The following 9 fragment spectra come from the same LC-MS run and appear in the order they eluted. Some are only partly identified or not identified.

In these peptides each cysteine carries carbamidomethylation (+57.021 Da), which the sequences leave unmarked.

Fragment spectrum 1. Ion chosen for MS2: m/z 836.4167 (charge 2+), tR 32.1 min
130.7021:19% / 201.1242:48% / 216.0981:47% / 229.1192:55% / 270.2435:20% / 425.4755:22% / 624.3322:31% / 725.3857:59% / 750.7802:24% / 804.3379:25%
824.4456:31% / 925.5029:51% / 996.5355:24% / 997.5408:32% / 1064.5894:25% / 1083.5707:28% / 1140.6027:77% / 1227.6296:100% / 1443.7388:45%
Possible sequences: {"VESQSGSATVTYSNIK as its M+1 isotope": 0.99}
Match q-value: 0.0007
Stretches of unproven order: V1-E2, S3-Q4, Y12-K16
Marked peaks:
130.7021:19% [n/a] / 201.1242:48% [a2] / 216.0981:47% [int SQ] / 229.1192:55% [b2] / 270.2435:20% [n/a] / 425.4755:22% [n/a] / 624.3322:31% [y5] / 725.3857:59% [y6] / 750.7802:24% [n/a] / 804.3379:25% [n/a]
824.4456:31% [y7] / 925.5029:51% [y8] / 996.5355:24% [y9] / 997.5408:32% [y9+i] / 1064.5894:25% [n/a] / 1083.5707:28% [y10] / 1140.6027:77% [y11] / 1227.6296:100% [y12] / 1443.7388:45% [n/a]

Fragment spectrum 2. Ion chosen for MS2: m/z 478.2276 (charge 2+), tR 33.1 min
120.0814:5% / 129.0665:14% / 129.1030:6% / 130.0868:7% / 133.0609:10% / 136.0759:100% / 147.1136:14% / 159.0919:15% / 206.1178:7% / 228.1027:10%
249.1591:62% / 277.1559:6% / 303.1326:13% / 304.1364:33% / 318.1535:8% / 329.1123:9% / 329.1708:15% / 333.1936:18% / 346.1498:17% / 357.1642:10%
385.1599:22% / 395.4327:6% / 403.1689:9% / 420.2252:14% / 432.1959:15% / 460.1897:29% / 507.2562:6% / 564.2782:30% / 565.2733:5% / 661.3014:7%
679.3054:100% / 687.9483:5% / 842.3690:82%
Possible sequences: {"IYDGSSWK": 0.99}
Mass error: -4.2 ppm
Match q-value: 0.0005
Stretches of unproven order: none
Marked peaks:
120.0814:5% [n/a] / 129.0665:14% [n/a] / 129.1030:6% [y1-H2O] / 130.0868:7% [y1-NH3] / 133.0609:10% [n/a] / 136.0759:100% [immonium Y] / 147.1136:14% [y1] / 159.0919:15% [immonium W] / 206.1178:7% [n/a] / 228.1027:10% [n/a]
249.1591:62% [a2] / 277.1559:6% [b2] / 303.1326:13% [n/a] / 304.1364:33% [n/a] / 318.1535:8% [n/a] / 329.1123:9% [n/a] / 329.1708:15% [n/a] / 333.1936:18% [y2] / 346.1498:17% [n/a] / 357.1642:10% [n/a]
385.1599:22% [n/a] / 395.4327:6% [n/a] / 403.1689:9% [n/a] / 420.2252:14% [y3] / 432.1959:15% [n/a] / 460.1897:29% [n/a] / 507.2562:6% [y4] / 564.2782:30% [y5] / 565.2733:5% [n/a] / 661.3014:7% [y6-H2O]
679.3054:100% [y6] / 687.9483:5% [n/a] / 842.3690:82% [y7]

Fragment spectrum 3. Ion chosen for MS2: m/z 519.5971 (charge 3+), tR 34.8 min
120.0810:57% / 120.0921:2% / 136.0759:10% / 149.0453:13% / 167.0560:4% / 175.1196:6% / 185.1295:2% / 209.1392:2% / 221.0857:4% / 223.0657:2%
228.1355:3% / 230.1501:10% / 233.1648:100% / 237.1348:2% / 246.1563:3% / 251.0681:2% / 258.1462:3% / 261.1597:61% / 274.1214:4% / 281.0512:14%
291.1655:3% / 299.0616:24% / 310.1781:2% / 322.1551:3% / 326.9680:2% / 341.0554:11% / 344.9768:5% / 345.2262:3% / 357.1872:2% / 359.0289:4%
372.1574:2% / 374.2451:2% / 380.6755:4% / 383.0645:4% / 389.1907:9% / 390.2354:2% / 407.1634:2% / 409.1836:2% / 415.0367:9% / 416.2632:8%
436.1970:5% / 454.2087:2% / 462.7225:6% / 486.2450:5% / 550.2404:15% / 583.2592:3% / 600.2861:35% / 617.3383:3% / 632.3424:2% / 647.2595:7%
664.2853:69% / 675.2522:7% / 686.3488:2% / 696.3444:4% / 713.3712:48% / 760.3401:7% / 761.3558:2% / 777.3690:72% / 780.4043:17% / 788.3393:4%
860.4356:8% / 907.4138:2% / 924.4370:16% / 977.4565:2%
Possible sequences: {"KPLYSTDDGYAVAR as its M+1 isotope": 0.45, "none of these": 0.55}
Marked peaks:
120.0810:57% [n/a] / 120.0921:2% [n/a] / 136.0759:10% [immonium Y] / 149.0453:13% [n/a] / 167.0560:4% [n/a] / 175.1196:6% [y1] / 185.1295:2% [n/a] / 209.1392:2% [n/a] / 221.0857:4% [n/a] / 223.0657:2% [n/a]
228.1355:3% [n/a] / 230.1501:10% [n/a] / 233.1648:100% [n/a] / 237.1348:2% [n/a] / 246.1563:3% [y2] / 251.0681:2% [n/a] / 258.1462:3% [n/a] / 261.1597:61% [n/a] / 274.1214:4% [n/a] / 281.0512:14% [n/a]
291.1655:3% [n/a] / 299.0616:24% [n/a] / 310.1781:2% [n/a] / 322.1551:3% [n/a] / 326.9680:2% [n/a] / 341.0554:11% [n/a] / 344.9768:5% [n/a] / 345.2262:3% [y3] / 357.1872:2% [n/a] / 359.0289:4% [n/a]
372.1574:2% [n/a] / 374.2451:2% [n/a] / 380.6755:4% [n/a] / 383.0645:4% [n/a] / 389.1907:9% [n/a] / 390.2354:2% [n/a] / 407.1634:2% [n/a] / 409.1836:2% [n/a] / 415.0367:9% [n/a] / 416.2632:8% [y4]
436.1970:5% [n/a] / 454.2087:2% [n/a] / 462.7225:6% [n/a] / 486.2450:5% [n/a] / 550.2404:15% [n/a] / 583.2592:3% [n/a] / 600.2861:35% [n/a] / 617.3383:3% [n/a] / 632.3424:2% [n/a] / 647.2595:7% [n/a]
664.2853:69% [n/a] / 675.2522:7% [n/a] / 686.3488:2% [n/a] / 696.3444:4% [n/a] / 713.3712:48% [n/a] / 760.3401:7% [n/a] / 761.3558:2% [n/a] / 777.3690:72% [n/a] / 780.4043:17% [n/a] / 788.3393:4% [n/a]
860.4356:8% [n/a] / 907.4138:2% [n/a] / 924.4370:16% [n/a] / 977.4565:2% [b9]

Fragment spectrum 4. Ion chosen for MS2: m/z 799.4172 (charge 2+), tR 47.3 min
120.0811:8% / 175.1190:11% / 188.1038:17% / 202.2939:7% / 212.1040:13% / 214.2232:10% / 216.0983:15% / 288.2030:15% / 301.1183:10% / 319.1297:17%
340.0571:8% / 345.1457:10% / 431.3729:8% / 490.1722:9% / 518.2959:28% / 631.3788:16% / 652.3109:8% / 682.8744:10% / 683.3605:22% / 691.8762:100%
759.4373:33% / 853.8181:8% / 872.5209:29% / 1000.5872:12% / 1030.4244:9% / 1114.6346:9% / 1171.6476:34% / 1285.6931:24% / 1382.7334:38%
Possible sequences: {"NTPNGNQLQITEIR": 0.99}
Mass error: -1.3 ppm
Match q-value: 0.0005
Stretches of unproven order: N1-T2, T11-E12
Marked peaks:
120.0811:8% [n/a] / 175.1190:11% [y1] / 188.1038:17% [a2] / 202.2939:7% [n/a] / 212.1040:13% [int PN] / 214.2232:10% [n/a] / 216.0983:15% [b2] / 288.2030:15% [y2] / 301.1183:10% [n/a] / 319.1297:17% [n/a]
340.0571:8% [n/a] / 345.1457:10% [n/a] / 431.3729:8% [n/a] / 490.1722:9% [n/a] / 518.2959:28% [y4] / 631.3788:16% [y5] / 652.3109:8% [n/a] / 682.8744:10% [y12-H2O^2] / 683.3605:22% [y12-NH3^2] / 691.8762:100% [y12^2]
759.4373:33% [y6] / 853.8181:8% [n/a] / 872.5209:29% [y7] / 1000.5872:12% [y8] / 1030.4244:9% [n/a] / 1114.6346:9% [y9] / 1171.6476:34% [y10] / 1285.6931:24% [y11] / 1382.7334:38% [y12]

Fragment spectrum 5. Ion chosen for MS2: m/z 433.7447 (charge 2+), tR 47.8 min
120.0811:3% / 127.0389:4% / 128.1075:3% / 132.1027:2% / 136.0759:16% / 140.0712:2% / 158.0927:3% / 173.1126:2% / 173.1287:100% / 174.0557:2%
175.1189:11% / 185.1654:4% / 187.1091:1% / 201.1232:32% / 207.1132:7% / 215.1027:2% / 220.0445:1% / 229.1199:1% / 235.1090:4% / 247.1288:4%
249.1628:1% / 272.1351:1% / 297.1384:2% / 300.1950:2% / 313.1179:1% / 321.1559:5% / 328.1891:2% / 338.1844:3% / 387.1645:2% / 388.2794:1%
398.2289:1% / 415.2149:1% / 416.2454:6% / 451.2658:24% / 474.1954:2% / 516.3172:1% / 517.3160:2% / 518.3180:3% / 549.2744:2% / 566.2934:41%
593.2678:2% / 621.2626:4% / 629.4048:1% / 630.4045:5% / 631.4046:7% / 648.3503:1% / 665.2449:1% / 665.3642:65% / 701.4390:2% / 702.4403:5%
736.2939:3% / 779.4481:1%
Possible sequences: {"SLVDIYR as its M+1 isotope": 0.98}
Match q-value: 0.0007
Stretches of unproven order: S1-L2
Marked peaks:
120.0811:3% [n/a] / 127.0389:4% [n/a] / 128.1075:3% [n/a] / 132.1027:2% [n/a] / 136.0759:16% [immonium Y] / 140.0712:2% [n/a] / 158.0927:3% [y1-NH3] / 173.1126:2% [n/a] / 173.1287:100% [a2] / 174.0557:2% [n/a]
175.1189:11% [y1] / 185.1654:4% [n/a] / 187.1091:1% [int VD-CO] / 201.1232:32% [b2] / 207.1132:7% [n/a] / 215.1027:2% [int VD] / 220.0445:1% [n/a] / 229.1199:1% [int DI] / 235.1090:4% [n/a] / 247.1288:4% [n/a]
249.1628:1% [n/a] / 272.1351:1% [n/a] / 297.1384:2% [n/a] / 300.1950:2% [b3] / 313.1179:1% [n/a] / 321.1559:5% [y2-NH3] / 328.1891:2% [int LVD] / 338.1844:3% [y2] / 387.1645:2% [n/a] / 388.2794:1% [n/a]
398.2289:1% [n/a] / 415.2149:1% [b4] / 416.2454:6% [n/a] / 451.2658:24% [y3] / 474.1954:2% [n/a] / 516.3172:1% [n/a] / 517.3160:2% [n/a] / 518.3180:3% [n/a] / 549.2744:2% [y4-NH3] / 566.2934:41% [y4]
593.2678:2% [n/a] / 621.2626:4% [n/a] / 629.4048:1% [n/a] / 630.4045:5% [n/a] / 631.4046:7% [n/a] / 648.3503:1% [n/a] / 665.2449:1% [n/a] / 665.3642:65% [y5] / 701.4390:2% [n/a] / 702.4403:5% [n/a]
736.2939:3% [n/a] / 779.4481:1% [n/a]

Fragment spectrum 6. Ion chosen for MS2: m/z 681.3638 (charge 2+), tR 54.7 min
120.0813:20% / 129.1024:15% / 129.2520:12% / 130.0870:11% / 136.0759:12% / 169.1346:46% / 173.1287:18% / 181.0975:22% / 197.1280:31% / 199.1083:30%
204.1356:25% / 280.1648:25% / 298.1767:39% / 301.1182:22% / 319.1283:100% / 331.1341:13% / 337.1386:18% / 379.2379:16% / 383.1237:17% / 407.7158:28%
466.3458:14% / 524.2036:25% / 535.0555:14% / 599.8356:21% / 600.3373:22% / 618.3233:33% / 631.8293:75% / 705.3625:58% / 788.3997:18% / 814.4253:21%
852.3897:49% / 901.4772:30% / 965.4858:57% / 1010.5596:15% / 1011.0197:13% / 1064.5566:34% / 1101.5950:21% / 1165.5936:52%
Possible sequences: {"VPTVLM(+15.99)SPW(+31.99)VGK": 0.85, "none of these": 0.15}
Mass error: +5.1 ppm
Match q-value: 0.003
Stretches of unproven order: P8-V10, G11-K12
Marked peaks:
120.0813:20% [n/a] / 129.1024:15% [y1-H2O] / 129.2520:12% [n/a] / 130.0870:11% [y1-NH3] / 136.0759:12% [n/a] / 169.1346:46% [a2] / 173.1287:18% [n/a] / 181.0975:22% [int PT-H2O] / 197.1280:31% [b2] / 199.1083:30% [int PT]
204.1356:25% [y2] / 280.1648:25% [b3-H2O] / 298.1767:39% [b3] / 301.1182:22% [n/a] / 319.1283:100% [n/a] / 331.1341:13% [n/a] / 337.1386:18% [n/a] / 379.2379:16% [b4-H2O] / 383.1237:17% [n/a] / 407.7158:28% [n/a]
466.3458:14% [n/a] / 524.2036:25% [n/a] / 535.0555:14% [n/a] / 599.8356:21% [n/a] / 600.3373:22% [n/a] / 618.3233:33% [y5] / 631.8293:75% [y11^2] / 705.3625:58% [y6] / 788.3997:18% [y7-CH4SO] / 814.4253:21% [n/a]
852.3897:49% [y7] / 901.4772:30% [y8-CH4SO] / 965.4858:57% [y8] / 1010.5596:15% [n/a] / 1011.0197:13% [n/a] / 1064.5566:34% [y9] / 1101.5950:21% [y10-CH4SO] / 1165.5936:52% [y10]

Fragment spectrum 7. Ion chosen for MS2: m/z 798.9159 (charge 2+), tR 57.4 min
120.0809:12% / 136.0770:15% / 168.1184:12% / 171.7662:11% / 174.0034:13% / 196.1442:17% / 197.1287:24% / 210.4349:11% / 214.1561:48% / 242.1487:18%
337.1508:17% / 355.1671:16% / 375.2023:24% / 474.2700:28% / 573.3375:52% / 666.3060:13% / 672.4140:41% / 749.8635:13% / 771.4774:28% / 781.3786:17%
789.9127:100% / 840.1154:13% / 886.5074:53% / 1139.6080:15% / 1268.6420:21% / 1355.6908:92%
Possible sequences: {"QLSED(-18.01)GVDVVVVAER": 0.85, "none of these": 0.15}
Mass error: +1.1 ppm
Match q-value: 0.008
Stretches of unproven order: Q1-L2, D5-V7, A13-R15
Marked peaks:
120.0809:12% [n/a] / 136.0770:15% [n/a] / 168.1184:12% [n/a] / 171.7662:11% [n/a] / 174.0034:13% [n/a] / 196.1442:17% [n/a] / 197.1287:24% [n/a] / 210.4349:11% [n/a] / 214.1561:48% [a2] / 242.1487:18% [b2]
337.1508:17% [n/a] / 355.1671:16% [n/a] / 375.2023:24% [y3] / 474.2700:28% [y4] / 573.3375:52% [y5] / 666.3060:13% [n/a] / 672.4140:41% [y6] / 749.8635:13% [n/a] / 771.4774:28% [y7] / 781.3786:17% [n/a]
789.9127:100% [precursor-H2O^2] / 840.1154:13% [n/a] / 886.5074:53% [y8] / 1139.6080:15% [y11] / 1268.6420:21% [y12] / 1355.6908:92% [y13]

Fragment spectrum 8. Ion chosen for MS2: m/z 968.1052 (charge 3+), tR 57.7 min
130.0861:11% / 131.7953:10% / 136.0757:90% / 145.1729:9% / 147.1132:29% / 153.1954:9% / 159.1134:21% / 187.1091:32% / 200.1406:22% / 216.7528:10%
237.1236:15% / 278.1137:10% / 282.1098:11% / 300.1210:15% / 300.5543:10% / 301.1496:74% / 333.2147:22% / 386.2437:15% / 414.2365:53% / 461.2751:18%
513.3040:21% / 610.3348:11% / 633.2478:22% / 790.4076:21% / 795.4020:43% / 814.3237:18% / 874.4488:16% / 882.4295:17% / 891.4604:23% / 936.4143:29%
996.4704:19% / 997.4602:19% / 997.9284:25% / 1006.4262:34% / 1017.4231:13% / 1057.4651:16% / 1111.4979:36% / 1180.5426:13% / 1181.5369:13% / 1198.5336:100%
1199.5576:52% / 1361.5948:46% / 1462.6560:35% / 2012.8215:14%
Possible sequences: {"SVNIVNYTPSDSYTYSDNSGSW(+3.99)QSVK": 0.85, "none of these": 0.15}
Mass error: -0.1 ppm
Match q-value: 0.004
Stretches of unproven order: S1-V2, N6-Y7, P9-Y13, G20-W22, S24-V25
Marked peaks:
130.0861:11% [y1-NH3] / 131.7953:10% [n/a] / 136.0757:90% [immonium Y] / 145.1729:9% [n/a] / 147.1132:29% [y1] / 153.1954:9% [n/a] / 159.1134:21% [a2] / 187.1091:32% [b2] / 200.1406:22% [n/a] / 216.7528:10% [n/a]
237.1236:15% [n/a] / 278.1137:10% [int NY] / 282.1098:11% [int PSD-H2O] / 300.1210:15% [int PSD] / 300.5543:10% [n/a] / 301.1496:74% [b3] / 333.2147:22% [y3] / 386.2437:15% [a4] / 414.2365:53% [b4] / 461.2751:18% [y4]
513.3040:21% [b5] / 610.3348:11% [n/a] / 633.2478:22% [n/a] / 790.4076:21% [b7] / 795.4020:43% [y7] / 814.3237:18% [n/a] / 874.4488:16% [n/a] / 882.4295:17% [y8] / 891.4604:23% [b8] / 936.4143:29% [n/a]
996.4704:19% [y9] / 997.4602:19% [n/a] / 997.9284:25% [y18-NH3^2] / 1006.4262:34% [y18^2] / 1017.4231:13% [n/a] / 1057.4651:16% [n/a] / 1111.4979:36% [y10] / 1180.5426:13% [y11-H2O] / 1181.5369:13% [y11-H2O+i] / 1198.5336:100% [y11]
1199.5576:52% [n/a] / 1361.5948:46% [y12] / 1462.6560:35% [y13] / 2012.8215:14% [n/a]

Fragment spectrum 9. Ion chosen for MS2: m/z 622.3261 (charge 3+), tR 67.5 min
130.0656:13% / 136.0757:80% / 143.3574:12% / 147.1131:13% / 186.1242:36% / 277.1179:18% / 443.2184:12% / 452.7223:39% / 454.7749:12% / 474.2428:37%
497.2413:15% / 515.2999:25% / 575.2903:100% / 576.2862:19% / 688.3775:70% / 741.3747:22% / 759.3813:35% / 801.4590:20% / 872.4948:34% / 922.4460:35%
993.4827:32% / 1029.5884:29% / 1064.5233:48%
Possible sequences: {"RDLTWSYAALLTANNR": 0.90}
Mass error: -1.4 ppm
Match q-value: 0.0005
Stretches of unproven order: R1-S6, A13-R16
Marked peaks:
130.0656:13% [n/a] / 136.0757:80% [immonium Y] / 143.3574:12% [n/a] / 147.1131:13% [n/a] / 186.1242:36% [n/a] / 277.1179:18% [n/a] / 443.2184:12% [n/a] / 452.7223:39% [b7-H2O^2] / 454.7749:12% [n/a] / 474.2428:37% [y4]
497.2413:15% [b8^2] / 515.2999:25% [n/a] / 575.2903:100% [y5] / 576.2862:19% [n/a] / 688.3775:70% [y6] / 741.3747:22% [b6-H2O] / 759.3813:35% [b6] / 801.4590:20% [y7] / 872.4948:34% [y8] / 922.4460:35% [b7]
993.4827:32% [b8] / 1029.5884:29% [n/a] / 1064.5233:48% [b9]

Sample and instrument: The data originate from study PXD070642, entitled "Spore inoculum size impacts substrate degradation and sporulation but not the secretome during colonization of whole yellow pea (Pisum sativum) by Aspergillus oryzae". Species listed for the study: Lathyrus oleraceus and Aspergillus oryzae RIB40. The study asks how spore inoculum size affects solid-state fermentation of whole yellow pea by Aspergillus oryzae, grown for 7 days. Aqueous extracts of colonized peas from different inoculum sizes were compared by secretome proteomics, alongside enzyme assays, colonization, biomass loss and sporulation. Aqueous extracts of colonized peas; SDC lysis, TCEP/CAA reduction-alkylation, Lys-C/trypsin digestion, C18 cleanup; nanoLC C18 85 min gradient, Orbitrap Exploris 480 DDA HCD, technical triplicates. Experimental condition: material: aqueous extract of colonized pea; time: 7 days; medium: whole yellow pea (solid-state fermentation). Digest: trypsin. Tandem mass spectra were obtained on Orbitrap Exploris 480.